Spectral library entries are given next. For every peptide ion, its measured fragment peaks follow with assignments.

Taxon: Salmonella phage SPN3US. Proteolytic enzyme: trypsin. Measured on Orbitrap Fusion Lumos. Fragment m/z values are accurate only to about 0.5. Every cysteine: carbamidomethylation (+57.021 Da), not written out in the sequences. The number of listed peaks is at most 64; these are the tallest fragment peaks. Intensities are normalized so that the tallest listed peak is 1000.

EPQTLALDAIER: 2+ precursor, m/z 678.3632
101.14  68
129.19  72
157.12  44 = y1-H2O
169.23  53
175.14  225 = y1
181.11  92
184.14  58
185.16  134
187.12  46
191.17  54
197.15  46
199.08  79 = a2
202.27  91
209.12  135 = b2-H2O
212.18  210
213.16  76
226.10  89
227.13  47 = b2
230.18  72
233.16  169
234.11  90
261.13  95
262.11  78
286.15  54 = y2-H2O
287.12  65 = y2-NH3
300.12  60
304.23  72 = y2
319.17  55
325.18  44
337.14  359 = b3-H2O
369.17  45
370.19  46
371.20  58
393.16  59
394.17  69 = y7++
400.20  44 = y3-NH3
410.15  67
417.28  76 = y3
420.17  470
421.10  74
433.13  141
434.15  174
438.20  294 = b4-H2O
488.29  406 = y4
505.30  65
519.24  76
533.26  160
547.26  116
551.21  71 = b5-H2O
556.39  66
565.23  53
603.26  299 = y5
604.20  44 = y5 M+1
605.10  48
614.36  60
660.28  65
716.37  438 = y6
717.42  44 = y6 M+1
787.37  1000 = y7
788.37  111 = y7 M+1
900.49  445 = y8
1001.46  290 = y9
1002.46  64 = y9 M+1
1129.55  69 = y10
Match confidence: 0.99

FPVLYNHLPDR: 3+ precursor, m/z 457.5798
110.08  316 = immonium H
120.12  1000 = immonium F
121.13  113
129.11  169
130.15  96
136.14  160 = immonium Y
147.16  112
157.12  183 = y1-H2O
163.09  147
167.16  116
169.13  387
173.25  99
175.15  480 = y1
185.14  417
187.15  119
197.18  278
199.20  115
200.24  98
211.21  112
213.17  116
215.16  151
216.12  99
217.18  219 = a2
227.20  181 = b2-H2O
229.17  104
239.18  95
244.14  163
245.15  147
255.19  114
266.20  99
284.21  131
310.25  116
319.38  181 = y5++
326.18  105 = b3-H2O
345.26  144
348.69  112
354.22  95
359.23  179
362.84  246
387.19  871 = y3
388.18  211 = y3 M+1
408.68  162
413.24  92
430.15  156
440.27  236
441.22  207
449.24  201
500.33  300 = y4
514.25  215 = y8++
514.89  290
532.29  105
564.08  256 = y9++
612.97  156
631.40  147
637.19  134 = y5
645.29  149
724.47  98
730.45  198
751.36  149 = y6
753.31  129
815.48  223
817.43  346
914.38  127 = y7
915.43  105
Match confidence: 0.99

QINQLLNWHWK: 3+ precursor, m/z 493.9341
110.20  195 = immonium H
120.15  366
129.12  219 = y1-H2O
136.12  169
143.19  187
147.10  182 = y1
159.09  221 = immonium W
169.14  174
170.06  1000
171.13  224
175.20  262
183.09  224
187.15  794
197.12  457
199.18  326
201.24  154
212.15  211
214.12  212 = a2
229.11  177
243.14  203
245.11  140
298.24  140
311.16  213
317.30  191
328.22  155 = a3
333.17  191 = y2
339.26  342
342.38  133
355.26  173
356.20  149
375.24  132
380.16  165
410.24  141
438.17  158
466.21  262 = b4-H2O
470.32  611 = y3
471.26  288
476.29  149
484.32  139 = b4
488.17  206 = prec-H2O+++
509.23  333
510.24  197
533.30  168
579.29  184
585.31  740
586.25  391
603.28  255
608.30  188
632.33  217
656.28  182 = y4
677.30  278
678.34  200
684.36  711
685.35  352
695.30  169
696.30  190
700.32  147
758.33  145
770.30  323 = y5
777.33  169
783.38  455
784.40  140
800.35  210
883.41  143 = y6
Match confidence: 0.99

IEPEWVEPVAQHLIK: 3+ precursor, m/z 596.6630
102.12  132
110.14  143 = immonium H
120.12  218
129.10  271 = y1-H2O
130.08  198
136.08  247
147.11  201 = y1
159.06  225 = immonium W
169.20  158
175.19  125
183.18  224
185.16  130
197.15  163
199.13  330
201.17  267
215.25  792 = a2
217.16  113
218.27  149
227.14  597
229.17  150
243.14  545 = b2
258.14  158
284.22  165
286.19  153
355.25  134 = y3-H2O or y6++
375.44  283
383.29  206
397.25  120
413.21  500
415.23  157
453.36  381 = y8++
484.33  149
496.32  115
505.28  144
508.92  246
510.26  192 = y4
512.29  262
515.98  236
540.05  1000 = b9++
587.53  209
641.31  360
646.36  117
652.38  158
660.35  121 = y11++
696.41  225
697.40  132
709.45  372 = y6
714.62  134
749.44  356
750.40  329
751.42  127
759.43  204
773.51  185 = y13++
780.28  218
795.46  151
808.51  128 = y7
905.59  907 = y8
906.56  140 = y8 M+1
924.45  113
925.47  111
981.52  252
982.53  131
1034.58  319 = y9
1133.71  181 = y10
Match confidence: 0.99

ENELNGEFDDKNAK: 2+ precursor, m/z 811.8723
102.09  262 = a1
129.04  537 = y1-H2O
136.13  320
147.12  323 = y1
155.05  321
193.14  583
209.17  229
211.09  318
216.14  213 = a2
218.13  343 = y2
226.10  1000 = b2-H2O
228.18  216
243.14  195
244.10  711 = b2
254.22  496
311.24  199
327.20  254
332.27  407 = y3
338.15  584
339.22  205
355.08  947 = b3-H2O
371.21  242
373.18  878 = b3
399.33  226
423.17  403
435.18  591
460.36  403 = y4
468.30  208 = b4-H2O
527.40  232
547.77  210
557.60  195
575.30  495 = y5
598.32  214
617.53  219
639.42  226 = b6-H2O
652.31  310
673.23  202 = y6-NH3
674.21  224
681.39  192
683.32  321
690.30  396 = y6
691.25  242
701.72  258
707.47  231
721.18  224
730.64  215
748.40  232
768.31  289 = b7-H2O
780.08  501
794.47  248
802.69  240 = prec-H2O++
803.42  327
837.45  469 = y7
851.60  189
946.38  280
966.51  188 = y8
968.23  261
1023.50  614 = y9
1024.49  199 = y9 M+1
1032.88  188
1060.43  270
1120.35  410
1137.48  647 = y10
1188.51  241
Match confidence: 0.99